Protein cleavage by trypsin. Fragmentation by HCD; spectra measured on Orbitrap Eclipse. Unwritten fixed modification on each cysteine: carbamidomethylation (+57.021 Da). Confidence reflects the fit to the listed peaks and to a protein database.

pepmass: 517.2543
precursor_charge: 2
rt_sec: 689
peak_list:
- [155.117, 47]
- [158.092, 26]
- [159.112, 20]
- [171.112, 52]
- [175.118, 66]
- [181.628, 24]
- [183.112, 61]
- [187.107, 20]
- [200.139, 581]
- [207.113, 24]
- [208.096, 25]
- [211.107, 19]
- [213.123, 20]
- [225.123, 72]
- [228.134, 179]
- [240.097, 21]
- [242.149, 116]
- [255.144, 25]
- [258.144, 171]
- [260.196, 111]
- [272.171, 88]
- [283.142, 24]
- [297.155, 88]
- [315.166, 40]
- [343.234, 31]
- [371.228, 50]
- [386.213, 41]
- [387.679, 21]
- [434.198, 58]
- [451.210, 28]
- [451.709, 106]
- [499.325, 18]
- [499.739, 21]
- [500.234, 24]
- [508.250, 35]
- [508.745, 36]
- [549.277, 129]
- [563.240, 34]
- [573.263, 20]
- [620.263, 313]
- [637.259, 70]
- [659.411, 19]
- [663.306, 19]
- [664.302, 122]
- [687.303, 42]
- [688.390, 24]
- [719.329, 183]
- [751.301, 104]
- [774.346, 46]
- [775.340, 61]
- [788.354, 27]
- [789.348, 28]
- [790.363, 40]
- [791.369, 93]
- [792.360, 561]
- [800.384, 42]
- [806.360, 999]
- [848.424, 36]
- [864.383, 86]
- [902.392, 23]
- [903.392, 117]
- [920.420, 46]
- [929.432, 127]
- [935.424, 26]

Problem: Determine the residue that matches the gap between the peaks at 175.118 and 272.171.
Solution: Peak-to-peak difference 97.053; matches proline (P), residue mass 97.053.

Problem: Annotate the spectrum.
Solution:
  158.092 y1-NH3
  175.118 y1
  225.123 b2-NH3
  242.149 b2
  255.144 y2-NH3
  272.171 y2
  386.213 y3
  387.679 y6-H2O++
  451.709 y7-H2O++
  508.250 precursor-H2O++
  508.745 precursor-NH3++
  549.277 y4
  664.302 y5
  774.346 y6-H2O
  775.340 y6-NH3
  792.360 y6
  903.392 y7-NH3
  920.420 y7

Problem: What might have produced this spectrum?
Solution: LQQDYNPR
Posterior probability: 0.99
Looks chimeric with: VALNGEEM(ox)R [z=2] - b2 171.112, y5 637.259, y6 751.301, y7 864.383, y8 935.424